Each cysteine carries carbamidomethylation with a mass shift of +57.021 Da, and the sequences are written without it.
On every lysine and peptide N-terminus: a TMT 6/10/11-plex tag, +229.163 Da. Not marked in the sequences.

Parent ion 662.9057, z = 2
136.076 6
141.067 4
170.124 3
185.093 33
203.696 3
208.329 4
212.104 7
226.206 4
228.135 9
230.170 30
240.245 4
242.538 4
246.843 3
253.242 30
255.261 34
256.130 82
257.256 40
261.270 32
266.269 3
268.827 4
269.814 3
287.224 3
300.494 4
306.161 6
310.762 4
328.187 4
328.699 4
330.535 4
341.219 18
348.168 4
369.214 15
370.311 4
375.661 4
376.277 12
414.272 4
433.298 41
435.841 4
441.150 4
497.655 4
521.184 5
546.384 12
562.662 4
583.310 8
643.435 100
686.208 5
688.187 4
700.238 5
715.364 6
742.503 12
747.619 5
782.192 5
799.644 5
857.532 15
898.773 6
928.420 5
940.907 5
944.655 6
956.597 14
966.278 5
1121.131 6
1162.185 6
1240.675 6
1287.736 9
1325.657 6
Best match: TDHVPIGK, probability 95%
Modified residues: only the fixed ones | Calculated monoisotopic mass: 1323.7916 Da | Precursor mass error: +3.9 ppm | Protein: Uncharacterized protein (MGAL_10B074285, A0A8B6GKT0) | Species: Mytilus galloprovincialis | Precursor neutral mass: 1323.797 Da
Ion assignments:
ion	m/z
whole tag	230.170
y1	376.277
y2	433.298
y3	546.384
b3	583.310
y4	643.435
y5	742.503

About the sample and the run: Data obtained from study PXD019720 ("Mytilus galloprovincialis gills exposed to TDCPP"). Derived from Mytilus galloprovincialis. Mediterranean mussels were exposed for 7 and 28 days to seawater (control), an acetone solvent control, or 10 µg/L of the flame retardant TDCPP, and their gill proteomes were compared. Gill protein pools from the six treatments were labelled with TMT 6-plex, with one pool per treatment in each of three multiplexed experiments. Each experiment was split into eight high-pH reversed-phase fractions. Proteolytic enzyme: trypsin. Tandem mass spectra were obtained on LTQ Orbitrap Elite.